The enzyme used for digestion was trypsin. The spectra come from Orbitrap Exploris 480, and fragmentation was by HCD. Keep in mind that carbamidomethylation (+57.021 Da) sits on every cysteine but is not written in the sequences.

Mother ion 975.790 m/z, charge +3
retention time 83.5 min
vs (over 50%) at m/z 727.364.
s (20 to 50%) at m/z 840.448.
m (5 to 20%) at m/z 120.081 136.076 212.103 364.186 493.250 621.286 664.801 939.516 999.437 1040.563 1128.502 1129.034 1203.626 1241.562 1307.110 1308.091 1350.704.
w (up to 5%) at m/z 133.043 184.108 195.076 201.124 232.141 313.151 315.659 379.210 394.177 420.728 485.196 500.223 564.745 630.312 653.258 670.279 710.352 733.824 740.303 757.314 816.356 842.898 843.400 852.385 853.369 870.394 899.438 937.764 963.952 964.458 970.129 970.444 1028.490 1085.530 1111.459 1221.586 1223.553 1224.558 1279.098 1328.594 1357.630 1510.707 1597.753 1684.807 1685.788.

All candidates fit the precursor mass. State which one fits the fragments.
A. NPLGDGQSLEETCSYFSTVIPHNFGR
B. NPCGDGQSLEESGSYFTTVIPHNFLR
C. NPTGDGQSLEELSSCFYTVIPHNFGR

C
Match counts for b and y ions: 16 for A, 2 for B and 31 for C.

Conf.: confident, 98%
Peak identities: 120.081 = immonium F, 133.043 = immonium C(cam), 136.076 = immonium Y, 184.108 = a(2), 195.076 = b(2)-NH3, 201.124 = int SL, 212.103 = b(2), 232.141 = y(2), 313.151 = b(3), 315.659 = y(5)++, 364.186 = y(6)++, 379.210 = y(3), 420.728 = y(7)++, 485.196 = b(5), 493.250 = y(4), 630.312 = y(5), 653.258 = b(7)-NH3, 670.279 = b(7), 727.364 = y(6), 757.314 = b(8), 840.448 = y(7), 842.898 = y(14)++, 843.400 = y(14)++ isotope, 852.385 = b(9)-H2O, 853.369 = b(9)-NH3, 870.394 = b(9), 899.438 = y(15)++, 939.516 = y(8), 963.952 = y(16)++, 964.458 = y(16)++ isotope, 999.437 = b(10), 1028.490 = y(17)++, 1040.563 = y(9), 1111.459 = b(11)-NH3, 1203.626 = y(10), 1223.553 = b(12)-H2O, 1224.558 = b(12)-H2O isotope, 1241.562 = b(12), 1307.110 = y(23)++, 1328.594 = b(13), 1350.704 = y(11), 1357.630 = y(24)++, 1510.707 = y(12), 1597.753 = y(13), 1684.807 = y(14)